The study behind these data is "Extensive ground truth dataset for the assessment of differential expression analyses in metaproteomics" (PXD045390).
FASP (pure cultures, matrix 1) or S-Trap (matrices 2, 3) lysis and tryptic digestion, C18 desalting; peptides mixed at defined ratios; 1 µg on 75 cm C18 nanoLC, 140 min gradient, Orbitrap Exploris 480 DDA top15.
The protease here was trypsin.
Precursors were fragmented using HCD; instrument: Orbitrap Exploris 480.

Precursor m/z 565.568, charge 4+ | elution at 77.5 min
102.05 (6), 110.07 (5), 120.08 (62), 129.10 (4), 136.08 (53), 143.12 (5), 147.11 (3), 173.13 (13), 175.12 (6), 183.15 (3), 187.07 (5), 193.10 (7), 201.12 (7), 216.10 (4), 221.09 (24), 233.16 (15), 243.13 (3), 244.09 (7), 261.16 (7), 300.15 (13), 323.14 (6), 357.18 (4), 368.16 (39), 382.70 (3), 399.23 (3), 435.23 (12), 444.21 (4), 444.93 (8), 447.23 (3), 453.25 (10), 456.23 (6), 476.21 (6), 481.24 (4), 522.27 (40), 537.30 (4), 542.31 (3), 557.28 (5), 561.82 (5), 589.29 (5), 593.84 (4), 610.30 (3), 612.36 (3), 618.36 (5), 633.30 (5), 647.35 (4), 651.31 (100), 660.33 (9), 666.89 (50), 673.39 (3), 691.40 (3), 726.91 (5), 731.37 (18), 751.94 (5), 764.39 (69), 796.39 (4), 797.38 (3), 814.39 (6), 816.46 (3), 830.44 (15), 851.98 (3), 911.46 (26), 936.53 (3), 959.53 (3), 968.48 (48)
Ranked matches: {"TVNELAEGLPISRPAVSQHLK": 0.99}
Formula: C99H167N29O31; Bonds covered: 10 of 20; Observed mass: 2258.243 Da
Annotation:
102.05 → imm. E
110.07 → imm. H
129.10 → y1-H2O
147.11 → y1
173.13 → a2
201.12 → b2
444.21 → b4
444.93 → y12³⁺
561.82 → y10²⁺
618.36 → y11²⁺
666.89 → y12²⁺
751.94 → y14²⁺
814.39 → b8
816.46 → y15²⁺
851.98 → y16²⁺
Likely interfering peptide: YGFIESPYR [z=2] - y1 175.12, b2 221.09, b3 368.16, y3 435.23, b4 481.24, y4 522.27, y5 651.31, y6 764.39, y7 911.46, y8 968.48